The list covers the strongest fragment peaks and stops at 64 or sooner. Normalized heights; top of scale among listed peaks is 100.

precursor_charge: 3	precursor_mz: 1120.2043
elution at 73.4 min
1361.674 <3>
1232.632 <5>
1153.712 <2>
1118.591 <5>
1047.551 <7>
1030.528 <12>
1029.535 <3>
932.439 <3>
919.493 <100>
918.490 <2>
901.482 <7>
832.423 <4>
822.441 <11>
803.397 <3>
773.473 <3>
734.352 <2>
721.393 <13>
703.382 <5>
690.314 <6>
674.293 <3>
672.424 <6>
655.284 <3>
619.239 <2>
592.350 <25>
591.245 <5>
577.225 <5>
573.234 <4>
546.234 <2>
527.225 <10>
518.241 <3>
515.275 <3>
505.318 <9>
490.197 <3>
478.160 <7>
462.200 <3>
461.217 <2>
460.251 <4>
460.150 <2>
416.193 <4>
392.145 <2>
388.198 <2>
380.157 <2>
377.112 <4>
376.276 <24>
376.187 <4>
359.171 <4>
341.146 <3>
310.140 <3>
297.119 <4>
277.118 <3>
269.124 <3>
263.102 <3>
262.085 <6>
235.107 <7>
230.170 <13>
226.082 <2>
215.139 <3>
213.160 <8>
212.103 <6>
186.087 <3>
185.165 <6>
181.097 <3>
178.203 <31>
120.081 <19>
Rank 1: VLTC[+57.0215]TDLEQGPNFFLDFENAQPTESEK[+229.1629]
How sure: very high, 99%
Alternative assignments: none
PTMs: carbamidomethylation on C4 and a TMT 6/10/11-plex tag on K27 | Theoretical neutral mass: 3357.5914 Da | Precursor mass error: -0.1 ppm | Explained intensity: 77% | Bond coverage: 14 of 26 | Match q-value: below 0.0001 | From protein: CYFIP-related Rac1 interactor B (Cyrib, Q921M7) | Taxon: Mus musculus | Neutral mass: 3357.591 Da | Order not shown by the fragments: V1-L2, T3-D6, Q9-F17
Fragment annotation:
| m/z | ion |
|---|---|
| 376.276 | y1 |
| 505.318 | y2 |
| 592.350 | y3 |
| 721.393 | y4 |
| 822.441 | y5 |
| 919.493 | y6 |
| 460.251 | y6 2+ |
| 1047.551 | y7 |
| 1118.591 | y8 |
| 1232.632 | y9 |
| 1361.674 | y10 |
| 213.160 | b2 |
| 690.314 | b6 |
| 803.397 | b7 |
| 932.439 | b8 |
| 703.382 | y4-H2O |
| 901.482 | y6-H2O |
| 1029.535 | y7-H2O |
| 1030.528 | y7-NH3 |
| 515.275 | y7-H2O 2+ |
| 185.165 | a2 |
| 186.087 | internal-QG |
| 212.103 | internal-PN |
| 215.139 | internal-LT |
| 235.107 | internal-DF-CO |
| 262.085 | internal-TC[+57.0215] |
| 263.102 | internal-DF |
| 269.124 | internal-GPN |
| 277.118 | internal-FE |
| 359.171 | internal-PNF |
| 376.187 | internal-FLD |
| 377.112 | internal-C[+57.0215]TD |
| 392.145 | internal-DFE |
| 416.193 | internal-GPNF |
| 462.200 | internal-FENA |
| 478.160 | internal-TC[+57.0215]TD |
| 490.197 | internal-C[+57.0215]TDL |
| 734.352 | internal-PNFFLD |
| 120.081 | immonium F |
| 230.170 | intact tag |

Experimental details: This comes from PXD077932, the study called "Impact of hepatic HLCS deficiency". Sample source (organism): Mus musculus. Sample details: run type: fraction series; material: liver; genotype: Hlcs floxed; time: 24 h fasted; tmt mix: eGFP-injected control and iCre-injected Hlcs liver knockout; fraction: 15. Peptides were produced with trypsin as the protease. For these measurements the instrument was Orbitrap Fusion Lumos and fragmentation was done by HCD.